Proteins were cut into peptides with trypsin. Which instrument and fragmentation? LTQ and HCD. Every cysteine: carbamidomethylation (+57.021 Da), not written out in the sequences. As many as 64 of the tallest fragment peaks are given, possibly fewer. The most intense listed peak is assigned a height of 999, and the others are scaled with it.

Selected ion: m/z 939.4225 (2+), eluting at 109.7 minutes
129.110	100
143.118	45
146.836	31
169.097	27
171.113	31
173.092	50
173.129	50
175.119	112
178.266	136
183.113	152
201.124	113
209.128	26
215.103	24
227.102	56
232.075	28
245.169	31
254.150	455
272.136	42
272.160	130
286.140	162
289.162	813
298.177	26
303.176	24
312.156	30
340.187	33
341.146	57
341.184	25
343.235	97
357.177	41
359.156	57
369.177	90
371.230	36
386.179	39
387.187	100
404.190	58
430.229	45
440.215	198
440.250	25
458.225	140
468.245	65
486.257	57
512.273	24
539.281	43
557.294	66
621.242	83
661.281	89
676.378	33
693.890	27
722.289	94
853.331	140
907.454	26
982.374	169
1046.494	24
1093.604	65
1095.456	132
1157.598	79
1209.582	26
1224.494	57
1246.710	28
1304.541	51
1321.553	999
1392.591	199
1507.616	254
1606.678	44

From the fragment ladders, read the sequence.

The precursor at m/z 939.4225, charge 2+, has a neutral mass of 1876.830 Da.

y series read C-terminus first; origin at water plus a proton (19.018):
y1 175.119: +156.101 = R
y2 289.162: +114.043 = N
y3 404.190: +115.028 = tentatively D
y5 621.242: +217.052 = a mass that would fit C(+57.02) + G
y6 722.289: +101.047 = T
y7 853.331: +131.042 = M
y8 982.374: +129.043 = E
y9 1095.456: +113.082 = L/I
y10 1224.494: +129.038 = E
y11 1321.553: +97.059 = P
y12 1392.591: +71.038 = A
y13 1507.616: +115.025 = D
y14 1606.678: +99.062 = V
How far from the last y ion to MH+? 271.16 = a gap, not read here

Reading the b ions from the N-terminus, with a proton (1.007) as the start:
b2 201.124: +200.117 = a mass that would fit L/I + S, or T + V
b3 272.160: +71.036 = A
b4 371.230: +99.070 = V
b5 486.257: +115.027 = D
b6 557.294: +71.037 = A

Sequence with mass gaps: <gap 200.117>AVDAPELEMT<gap 217.052><gap 115.028>NR. L = Leu or Ile.

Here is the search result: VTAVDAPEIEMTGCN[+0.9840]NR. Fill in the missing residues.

200.117 Da is VT, whose residues add up to 200.116.
217.052 Da is GC[+57.0215], whose residues add up to 217.052.
115.028 Da is N[+0.9840], whose residues add up to 115.027.
The whole peptide comes to 1876.830 Da, against 1876.830 measured.

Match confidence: confident
Peak annotations:
y11: 1321.553
y2: 289.162
b3-H2O: 254.150
y13: 1507.616
y12: 1392.591
y8: 982.374
AVD internal: 286.140
b2-H2O: 183.113
y7: 853.331
y9: 1095.456
b3: 272.160
b2: 201.124
y1: 175.119
TAVD internal: 387.187
a4: 343.235
y6: 722.289
y11^2: 661.281
y5: 621.242
b6: 557.294
b5-H2O: 468.245
y3: 404.190
y10: 1224.494
b5: 486.257
PE internal: 227.102
a2: 173.129
TA internal: 173.092
AV-CO internal: 143.118
y14: 1606.678
b6-H2O: 539.281
y2-NH3: 272.136
AVDA internal: 357.177
y3-H2O: 386.179
b4: 371.230
PEI internal: 340.187
AV internal: 171.113
AP internal: 169.097
VD internal: 215.103